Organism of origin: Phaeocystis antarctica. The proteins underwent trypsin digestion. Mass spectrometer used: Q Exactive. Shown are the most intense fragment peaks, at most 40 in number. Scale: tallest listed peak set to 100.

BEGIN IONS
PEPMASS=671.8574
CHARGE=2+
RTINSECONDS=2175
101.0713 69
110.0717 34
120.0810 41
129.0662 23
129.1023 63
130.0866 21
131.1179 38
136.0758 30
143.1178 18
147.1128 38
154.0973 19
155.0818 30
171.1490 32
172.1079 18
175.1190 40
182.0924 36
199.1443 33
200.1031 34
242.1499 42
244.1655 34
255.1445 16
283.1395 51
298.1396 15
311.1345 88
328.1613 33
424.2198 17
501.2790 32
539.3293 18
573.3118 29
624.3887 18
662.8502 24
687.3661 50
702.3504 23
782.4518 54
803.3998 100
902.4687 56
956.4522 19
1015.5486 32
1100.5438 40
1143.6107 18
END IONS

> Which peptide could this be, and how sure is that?
* QAQLVTEINNGR - confident, 99%

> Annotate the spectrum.
y7 803.3998, b3-NH3 311.1345, a1 101.0713, y8 902.4687, internal-QL 242.1499, y1 175.1190, b2-H2O 182.0924, b2 200.1031, b3 328.1613, y9 1015.5486, y5 573.3118, parent-H2O 2+ 662.8502, y6 702.3504, y10 1143.6107, a2 172.1079, b4-NH3 424.2198